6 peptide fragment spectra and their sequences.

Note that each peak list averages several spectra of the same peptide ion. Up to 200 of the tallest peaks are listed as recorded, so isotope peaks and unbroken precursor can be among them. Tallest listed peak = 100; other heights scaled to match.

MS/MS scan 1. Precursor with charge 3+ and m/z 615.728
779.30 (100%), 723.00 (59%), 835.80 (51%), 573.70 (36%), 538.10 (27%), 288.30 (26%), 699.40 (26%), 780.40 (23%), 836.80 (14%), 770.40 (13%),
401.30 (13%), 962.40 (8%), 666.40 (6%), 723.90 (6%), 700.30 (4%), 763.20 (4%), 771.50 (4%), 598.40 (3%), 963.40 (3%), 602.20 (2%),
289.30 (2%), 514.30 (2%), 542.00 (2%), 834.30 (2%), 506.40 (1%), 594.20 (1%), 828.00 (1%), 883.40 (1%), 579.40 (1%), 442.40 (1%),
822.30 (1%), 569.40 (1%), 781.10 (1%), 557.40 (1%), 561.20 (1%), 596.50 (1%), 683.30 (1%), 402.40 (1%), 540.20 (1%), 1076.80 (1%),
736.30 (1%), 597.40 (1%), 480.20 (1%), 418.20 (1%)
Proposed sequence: LPAVVLAVAQLAGQLLIR
Chance of being right: 90%
Calculated monoisotopic mass: 1844.1611 Da
Species: Rattus norvegicus
Explained peaks: 288.30 (y2+), 401.30 (y3+), 402.40 (y3+ 13C), 538.10 (b11++), 573.70 (b12++), 602.20 (b13++), 666.40 (b14++), 699.40 (y6+), 700.30 (y6+ 13C), 723.00 (b15++), 763.20 (b8+), 770.40 (y7+), 771.50 (y7+ 13C), 779.30 (b16++), 835.80 (b17++), 962.40 (b10+), 963.40 (b10+ 13C)

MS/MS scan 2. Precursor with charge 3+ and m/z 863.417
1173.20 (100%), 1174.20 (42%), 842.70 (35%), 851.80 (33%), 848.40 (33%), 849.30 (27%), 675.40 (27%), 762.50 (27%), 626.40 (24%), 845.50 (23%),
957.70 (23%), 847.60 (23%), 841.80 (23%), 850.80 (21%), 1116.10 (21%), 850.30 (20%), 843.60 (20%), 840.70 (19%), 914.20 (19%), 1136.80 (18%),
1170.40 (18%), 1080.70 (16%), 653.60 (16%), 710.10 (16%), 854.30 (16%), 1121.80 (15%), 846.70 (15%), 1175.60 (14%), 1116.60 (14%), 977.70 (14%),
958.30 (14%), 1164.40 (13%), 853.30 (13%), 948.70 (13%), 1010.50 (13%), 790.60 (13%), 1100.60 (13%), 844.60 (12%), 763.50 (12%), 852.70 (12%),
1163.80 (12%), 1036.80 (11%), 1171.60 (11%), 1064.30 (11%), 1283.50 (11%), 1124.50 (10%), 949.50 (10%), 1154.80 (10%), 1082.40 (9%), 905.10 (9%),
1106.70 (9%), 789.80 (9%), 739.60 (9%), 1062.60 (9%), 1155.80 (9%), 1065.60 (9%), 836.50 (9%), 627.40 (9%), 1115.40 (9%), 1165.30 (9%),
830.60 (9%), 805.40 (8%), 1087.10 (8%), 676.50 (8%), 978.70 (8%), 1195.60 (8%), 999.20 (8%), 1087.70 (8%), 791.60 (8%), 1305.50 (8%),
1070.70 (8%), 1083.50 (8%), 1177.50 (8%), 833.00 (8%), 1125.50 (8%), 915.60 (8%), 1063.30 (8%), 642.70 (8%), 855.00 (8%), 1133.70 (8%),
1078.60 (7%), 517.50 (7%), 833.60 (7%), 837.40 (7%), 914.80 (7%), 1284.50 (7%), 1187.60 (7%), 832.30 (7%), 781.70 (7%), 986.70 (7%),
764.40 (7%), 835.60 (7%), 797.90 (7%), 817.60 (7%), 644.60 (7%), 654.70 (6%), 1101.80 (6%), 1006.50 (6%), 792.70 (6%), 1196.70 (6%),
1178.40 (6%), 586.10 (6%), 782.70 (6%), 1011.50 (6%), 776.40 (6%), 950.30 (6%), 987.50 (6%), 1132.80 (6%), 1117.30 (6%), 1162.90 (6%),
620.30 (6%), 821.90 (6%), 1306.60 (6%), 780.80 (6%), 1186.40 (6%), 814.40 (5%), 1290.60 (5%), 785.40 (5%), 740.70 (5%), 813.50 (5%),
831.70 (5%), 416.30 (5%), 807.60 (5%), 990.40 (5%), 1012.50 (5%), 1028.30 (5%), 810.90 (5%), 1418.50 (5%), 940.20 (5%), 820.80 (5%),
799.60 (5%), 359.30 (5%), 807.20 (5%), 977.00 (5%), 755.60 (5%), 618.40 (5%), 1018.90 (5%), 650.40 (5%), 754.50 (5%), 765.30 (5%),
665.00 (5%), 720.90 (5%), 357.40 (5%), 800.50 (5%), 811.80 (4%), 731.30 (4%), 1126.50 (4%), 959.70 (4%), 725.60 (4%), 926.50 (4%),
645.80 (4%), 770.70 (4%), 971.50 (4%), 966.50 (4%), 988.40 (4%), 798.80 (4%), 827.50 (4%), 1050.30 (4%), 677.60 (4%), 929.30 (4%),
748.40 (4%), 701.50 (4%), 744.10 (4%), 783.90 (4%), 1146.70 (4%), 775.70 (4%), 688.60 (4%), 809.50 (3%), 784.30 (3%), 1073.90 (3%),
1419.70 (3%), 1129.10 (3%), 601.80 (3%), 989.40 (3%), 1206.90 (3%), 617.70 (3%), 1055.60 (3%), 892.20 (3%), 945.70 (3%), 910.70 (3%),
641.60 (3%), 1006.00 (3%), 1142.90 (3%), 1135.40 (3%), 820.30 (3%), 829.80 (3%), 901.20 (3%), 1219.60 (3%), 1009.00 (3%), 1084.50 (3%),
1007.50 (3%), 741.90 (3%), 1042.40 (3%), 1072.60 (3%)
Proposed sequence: KPMPPNPEDLSVIC(+57.02)FTSGTTGDPK
Chance of being right: 99%
Calculated monoisotopic mass: 2587.2298 Da
Species: Rattus norvegicus
Explained peaks: 359.30 (y3+), 416.30 (y4+), 618.40 (y6+), 653.60 (b12++), 675.40 (y7+), 676.50 (y7+ 13C), 710.10 (b13++), 762.50 (y8+ or b7+), 845.50 (y9-H2O+), 905.10 (b16-H2O++ or y17-H2O++), 914.20 (y17++ or b16++), 948.70 (b17-H2O++), 957.70 (b17++), 1006.50 (b9+), 1007.50 (b9+ 13C), 1010.50 (y10+), 1011.50 (y10+ 13C), 1036.80 (b19++), 1087.10 (b20++), 1116.60 (y21++), 1170.40 (y11+), 1171.60 (y11+ 13C), 1173.20 (b22++), 1283.50 (y12+), 1284.50 (y12+ 13C)

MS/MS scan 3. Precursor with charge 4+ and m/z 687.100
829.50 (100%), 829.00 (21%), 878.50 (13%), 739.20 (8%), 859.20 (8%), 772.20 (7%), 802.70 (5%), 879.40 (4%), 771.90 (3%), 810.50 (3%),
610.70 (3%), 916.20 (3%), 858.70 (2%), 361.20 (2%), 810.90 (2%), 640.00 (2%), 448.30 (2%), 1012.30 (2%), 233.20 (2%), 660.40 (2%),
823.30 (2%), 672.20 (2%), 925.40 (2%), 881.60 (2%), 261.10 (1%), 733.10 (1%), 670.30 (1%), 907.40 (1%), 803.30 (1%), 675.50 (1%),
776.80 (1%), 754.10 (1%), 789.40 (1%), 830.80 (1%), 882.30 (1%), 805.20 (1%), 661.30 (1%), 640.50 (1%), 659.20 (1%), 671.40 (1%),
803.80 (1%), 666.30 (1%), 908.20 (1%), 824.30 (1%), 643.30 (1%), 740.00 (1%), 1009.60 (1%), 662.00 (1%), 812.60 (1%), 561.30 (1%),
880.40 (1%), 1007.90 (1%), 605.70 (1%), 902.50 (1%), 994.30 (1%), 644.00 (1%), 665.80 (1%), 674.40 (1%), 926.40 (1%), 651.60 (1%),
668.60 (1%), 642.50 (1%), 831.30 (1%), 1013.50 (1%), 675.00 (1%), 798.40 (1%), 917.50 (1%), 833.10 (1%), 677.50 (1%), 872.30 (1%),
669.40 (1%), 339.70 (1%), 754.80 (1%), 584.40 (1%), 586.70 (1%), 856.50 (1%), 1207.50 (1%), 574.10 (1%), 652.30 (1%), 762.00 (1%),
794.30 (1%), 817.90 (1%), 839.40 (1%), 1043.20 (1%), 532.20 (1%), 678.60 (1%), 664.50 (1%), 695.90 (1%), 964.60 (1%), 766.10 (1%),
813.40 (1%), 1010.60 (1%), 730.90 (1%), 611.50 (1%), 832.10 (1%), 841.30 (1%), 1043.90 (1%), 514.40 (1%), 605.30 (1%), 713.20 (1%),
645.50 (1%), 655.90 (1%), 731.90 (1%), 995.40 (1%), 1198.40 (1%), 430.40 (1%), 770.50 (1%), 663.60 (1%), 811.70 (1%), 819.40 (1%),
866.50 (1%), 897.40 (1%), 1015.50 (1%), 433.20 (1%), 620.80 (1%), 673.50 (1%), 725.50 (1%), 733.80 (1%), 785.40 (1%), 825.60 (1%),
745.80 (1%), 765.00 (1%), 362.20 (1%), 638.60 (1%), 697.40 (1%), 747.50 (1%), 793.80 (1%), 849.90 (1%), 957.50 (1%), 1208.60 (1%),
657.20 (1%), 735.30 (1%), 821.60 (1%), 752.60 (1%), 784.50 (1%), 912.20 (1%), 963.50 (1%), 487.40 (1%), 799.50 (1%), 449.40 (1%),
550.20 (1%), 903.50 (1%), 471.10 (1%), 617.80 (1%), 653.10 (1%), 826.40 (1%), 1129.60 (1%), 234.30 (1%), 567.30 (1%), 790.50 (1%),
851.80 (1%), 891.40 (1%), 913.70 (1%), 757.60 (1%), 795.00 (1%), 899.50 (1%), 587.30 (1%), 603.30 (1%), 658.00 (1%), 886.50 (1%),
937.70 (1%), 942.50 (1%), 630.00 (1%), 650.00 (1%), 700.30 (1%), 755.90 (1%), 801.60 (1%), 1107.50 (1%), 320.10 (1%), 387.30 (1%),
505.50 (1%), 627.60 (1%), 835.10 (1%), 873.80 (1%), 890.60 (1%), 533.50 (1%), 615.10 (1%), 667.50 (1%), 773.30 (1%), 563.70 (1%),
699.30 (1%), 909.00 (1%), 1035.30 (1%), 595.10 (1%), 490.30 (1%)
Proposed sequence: LFGDVEASLGHLLDRLPSFQQSC(+57.02)R
Chance of being right: 90%
Calculated monoisotopic mass: 2744.3704 Da
Explained peaks: 640.00 (y10++), 739.20 (y19+++), 771.90 (y20+++), 810.50 (y13++), 829.50 (y22+++), 878.50 (y23+++)

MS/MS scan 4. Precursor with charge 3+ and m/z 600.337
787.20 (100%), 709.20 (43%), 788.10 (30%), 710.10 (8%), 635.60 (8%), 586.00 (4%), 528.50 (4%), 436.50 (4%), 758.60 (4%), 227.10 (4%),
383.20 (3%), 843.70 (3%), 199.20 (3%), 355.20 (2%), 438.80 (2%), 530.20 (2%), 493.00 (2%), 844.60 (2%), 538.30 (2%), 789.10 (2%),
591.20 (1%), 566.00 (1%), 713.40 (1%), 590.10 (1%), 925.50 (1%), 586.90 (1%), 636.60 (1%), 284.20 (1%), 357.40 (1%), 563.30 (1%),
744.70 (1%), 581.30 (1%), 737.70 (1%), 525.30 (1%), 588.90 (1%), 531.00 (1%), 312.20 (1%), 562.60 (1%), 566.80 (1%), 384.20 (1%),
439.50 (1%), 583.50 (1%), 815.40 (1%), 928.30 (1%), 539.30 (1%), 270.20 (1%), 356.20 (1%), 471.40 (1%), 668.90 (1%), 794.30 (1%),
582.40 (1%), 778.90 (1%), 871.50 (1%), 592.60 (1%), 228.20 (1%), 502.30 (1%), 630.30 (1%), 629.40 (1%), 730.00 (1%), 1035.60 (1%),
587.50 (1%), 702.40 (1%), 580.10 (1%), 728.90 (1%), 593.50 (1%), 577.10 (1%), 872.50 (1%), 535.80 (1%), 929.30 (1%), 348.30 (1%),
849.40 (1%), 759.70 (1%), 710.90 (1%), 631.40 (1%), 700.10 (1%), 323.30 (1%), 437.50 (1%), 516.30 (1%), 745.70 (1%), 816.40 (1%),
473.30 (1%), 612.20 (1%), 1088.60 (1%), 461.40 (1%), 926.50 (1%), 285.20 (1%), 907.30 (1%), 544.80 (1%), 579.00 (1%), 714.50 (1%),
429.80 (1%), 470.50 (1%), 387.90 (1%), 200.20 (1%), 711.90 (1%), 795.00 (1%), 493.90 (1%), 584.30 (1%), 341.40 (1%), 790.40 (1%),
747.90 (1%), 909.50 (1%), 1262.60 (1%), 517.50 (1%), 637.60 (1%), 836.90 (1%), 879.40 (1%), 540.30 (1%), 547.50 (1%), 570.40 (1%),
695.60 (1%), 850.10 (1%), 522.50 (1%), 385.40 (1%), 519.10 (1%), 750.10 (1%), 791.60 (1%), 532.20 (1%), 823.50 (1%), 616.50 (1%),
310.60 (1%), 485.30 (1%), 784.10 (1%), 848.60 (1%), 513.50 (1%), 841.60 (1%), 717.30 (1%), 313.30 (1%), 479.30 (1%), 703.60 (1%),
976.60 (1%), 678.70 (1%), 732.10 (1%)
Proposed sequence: IIGVFVDALPHVPEHR
Chance of being right: 99%
Calculated monoisotopic mass: 1797.9890 Da
Explained peaks: 199.20 (a2+), 227.10 (b2+), 355.20 (a4+), 383.20 (b4+), 384.20 (b4+ 13C), 436.50 (y7++), 528.50 (y9++), 530.20 (b5+), 586.00 (y10++), 635.60 (y11++), 709.20 (y12++), 758.60 (y13++), 787.20 (y14++), 843.70 (y15++)

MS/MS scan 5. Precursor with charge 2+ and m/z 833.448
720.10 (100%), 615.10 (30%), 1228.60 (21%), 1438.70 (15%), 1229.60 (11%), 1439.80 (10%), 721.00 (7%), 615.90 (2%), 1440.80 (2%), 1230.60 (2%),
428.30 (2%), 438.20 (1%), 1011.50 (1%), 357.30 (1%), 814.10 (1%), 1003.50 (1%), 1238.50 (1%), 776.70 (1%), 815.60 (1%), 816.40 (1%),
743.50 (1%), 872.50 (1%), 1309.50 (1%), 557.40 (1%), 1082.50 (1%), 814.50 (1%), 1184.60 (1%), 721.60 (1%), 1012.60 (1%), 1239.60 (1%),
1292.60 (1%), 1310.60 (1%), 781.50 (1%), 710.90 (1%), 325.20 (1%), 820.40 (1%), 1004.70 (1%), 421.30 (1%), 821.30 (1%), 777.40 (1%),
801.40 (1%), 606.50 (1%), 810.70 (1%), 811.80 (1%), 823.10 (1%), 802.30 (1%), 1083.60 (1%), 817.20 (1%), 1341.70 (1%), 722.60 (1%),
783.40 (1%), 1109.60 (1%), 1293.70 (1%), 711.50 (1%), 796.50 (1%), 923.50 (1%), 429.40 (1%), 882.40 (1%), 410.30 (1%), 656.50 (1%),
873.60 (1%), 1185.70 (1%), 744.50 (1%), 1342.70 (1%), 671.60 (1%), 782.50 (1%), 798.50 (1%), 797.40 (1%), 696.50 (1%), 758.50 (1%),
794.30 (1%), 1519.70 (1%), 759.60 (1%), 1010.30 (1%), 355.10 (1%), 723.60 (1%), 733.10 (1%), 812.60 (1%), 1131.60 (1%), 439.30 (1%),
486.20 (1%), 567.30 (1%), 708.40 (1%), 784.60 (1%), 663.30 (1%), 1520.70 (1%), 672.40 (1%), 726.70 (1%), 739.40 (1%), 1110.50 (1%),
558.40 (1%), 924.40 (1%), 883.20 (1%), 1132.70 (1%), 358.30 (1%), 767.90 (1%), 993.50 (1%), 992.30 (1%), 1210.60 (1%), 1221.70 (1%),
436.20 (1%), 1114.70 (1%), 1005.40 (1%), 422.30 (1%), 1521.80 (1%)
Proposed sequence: NIPIPQMESVEAPIK
Chance of being right: 90%
Calculated monoisotopic mass: 1664.8807 Da
Species: Rattus norvegicus
Explained peaks: 615.10 (y11++), 720.10 (y13++), 1228.60 (y11+), 1229.60 (y11+ 13C), 1438.70 (y13+), 1439.80 (y13+ 13C)

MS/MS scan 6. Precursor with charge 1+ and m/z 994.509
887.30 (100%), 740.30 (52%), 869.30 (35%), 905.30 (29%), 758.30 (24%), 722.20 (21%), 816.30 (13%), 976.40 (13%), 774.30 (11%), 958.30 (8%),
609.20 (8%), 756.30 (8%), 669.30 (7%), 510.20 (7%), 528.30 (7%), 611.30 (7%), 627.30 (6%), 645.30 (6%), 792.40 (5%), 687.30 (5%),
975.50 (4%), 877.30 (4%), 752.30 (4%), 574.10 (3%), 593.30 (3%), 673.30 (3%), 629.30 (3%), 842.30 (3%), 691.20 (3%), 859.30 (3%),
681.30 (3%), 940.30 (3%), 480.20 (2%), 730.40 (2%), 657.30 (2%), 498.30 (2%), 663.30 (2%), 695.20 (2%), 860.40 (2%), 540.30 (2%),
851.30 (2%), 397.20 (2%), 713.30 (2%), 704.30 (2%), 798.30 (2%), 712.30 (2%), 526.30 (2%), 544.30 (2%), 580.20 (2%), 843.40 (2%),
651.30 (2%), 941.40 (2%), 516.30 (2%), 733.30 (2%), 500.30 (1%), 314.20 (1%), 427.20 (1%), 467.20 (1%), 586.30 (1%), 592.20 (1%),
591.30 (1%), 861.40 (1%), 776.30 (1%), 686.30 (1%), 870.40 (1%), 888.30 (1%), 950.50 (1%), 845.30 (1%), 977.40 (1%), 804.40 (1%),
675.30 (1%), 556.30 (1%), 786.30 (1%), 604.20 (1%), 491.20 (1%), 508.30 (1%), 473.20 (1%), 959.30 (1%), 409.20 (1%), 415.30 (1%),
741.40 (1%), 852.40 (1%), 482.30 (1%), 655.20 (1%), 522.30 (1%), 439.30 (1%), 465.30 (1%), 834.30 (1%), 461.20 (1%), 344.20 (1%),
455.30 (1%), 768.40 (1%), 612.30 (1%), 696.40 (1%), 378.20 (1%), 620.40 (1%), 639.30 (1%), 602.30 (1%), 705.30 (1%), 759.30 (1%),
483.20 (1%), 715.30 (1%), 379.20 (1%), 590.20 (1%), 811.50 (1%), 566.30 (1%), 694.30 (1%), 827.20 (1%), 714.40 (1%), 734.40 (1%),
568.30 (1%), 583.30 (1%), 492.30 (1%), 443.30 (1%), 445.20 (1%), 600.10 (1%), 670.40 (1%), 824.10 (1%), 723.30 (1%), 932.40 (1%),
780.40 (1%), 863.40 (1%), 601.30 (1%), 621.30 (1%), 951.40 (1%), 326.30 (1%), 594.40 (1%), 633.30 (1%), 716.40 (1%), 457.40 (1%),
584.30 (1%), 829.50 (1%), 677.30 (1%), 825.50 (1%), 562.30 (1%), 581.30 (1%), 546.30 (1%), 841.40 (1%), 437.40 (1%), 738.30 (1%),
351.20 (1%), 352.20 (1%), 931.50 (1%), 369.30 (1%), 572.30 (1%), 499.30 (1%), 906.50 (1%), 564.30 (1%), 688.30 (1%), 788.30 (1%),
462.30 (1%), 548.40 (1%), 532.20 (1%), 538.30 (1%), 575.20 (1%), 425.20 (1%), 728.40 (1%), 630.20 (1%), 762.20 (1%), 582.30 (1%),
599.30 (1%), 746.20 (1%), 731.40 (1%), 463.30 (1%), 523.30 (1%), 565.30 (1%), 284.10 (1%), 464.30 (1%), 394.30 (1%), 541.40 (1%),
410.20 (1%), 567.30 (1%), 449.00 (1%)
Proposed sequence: LEATITEFA
Chance of being right: 99%
Calculated monoisotopic mass: 993.5019 Da
Species: Rattus norvegicus
Explained peaks: 740.30 (b7-H2O+), 741.40 (b7-H2O+ 13C), 758.30 (b7+), 759.30 (b7+ 13C), 887.30 (b8-H2O+), 888.30 (b8-H2O+ 13C), 905.30 (b8+), 976.40 (parent-H2O+)

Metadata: Sampled organism(s): Rattus norvegicus. The spectra were recorded with CID fragmentation. Fragment m/z values are accurate only to about 0.5.